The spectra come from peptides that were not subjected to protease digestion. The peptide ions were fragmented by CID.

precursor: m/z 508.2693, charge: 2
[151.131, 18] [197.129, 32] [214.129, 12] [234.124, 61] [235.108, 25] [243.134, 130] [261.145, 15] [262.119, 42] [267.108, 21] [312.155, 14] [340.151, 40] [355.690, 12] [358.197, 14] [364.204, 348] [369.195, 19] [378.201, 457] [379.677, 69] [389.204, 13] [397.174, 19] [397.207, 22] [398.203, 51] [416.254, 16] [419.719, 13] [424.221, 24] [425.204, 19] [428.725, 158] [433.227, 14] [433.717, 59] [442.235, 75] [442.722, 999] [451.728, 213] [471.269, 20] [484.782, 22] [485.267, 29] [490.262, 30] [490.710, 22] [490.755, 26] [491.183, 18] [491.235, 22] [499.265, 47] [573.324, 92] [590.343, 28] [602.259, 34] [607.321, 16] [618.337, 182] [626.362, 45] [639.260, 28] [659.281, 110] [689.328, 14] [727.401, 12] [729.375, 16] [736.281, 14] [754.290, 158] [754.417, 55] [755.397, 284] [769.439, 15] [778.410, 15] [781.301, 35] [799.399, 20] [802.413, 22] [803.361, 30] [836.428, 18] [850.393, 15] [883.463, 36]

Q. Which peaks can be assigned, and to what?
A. y2 +EL 261.145 | y3 +H 398.203 | y6 +GSF 689.328 | y7 +L 802.413 | b2 +GR 214.129 | b5 +LGS 471.269 | b6 +F 618.337 | b7 +H 755.397 | b7^2 378.201 | b8^2 +E 442.722 | y2-H2O 243.134 | b7-H2O^2 369.195 | b8-H2O^2 433.717 | a6 590.343 | a7 727.401 | parent-H2O^2 499.265 | SF internal 235.108 | HE internal 267.108

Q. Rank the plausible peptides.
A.
* GRLGSFHEL	very strong

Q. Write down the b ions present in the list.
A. b2, b5, b6, b7 and b8.

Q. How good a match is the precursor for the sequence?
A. By calculation the m/z is 508.2696, which means an error of -0.6 ppm.

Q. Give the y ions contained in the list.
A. y2, y3, y6 and y7.

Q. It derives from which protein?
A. Serine/threonine-protein phosphatase 6 regulatory subunit 3 (PPP6R3, Q5H9R7), residues 311 to 319.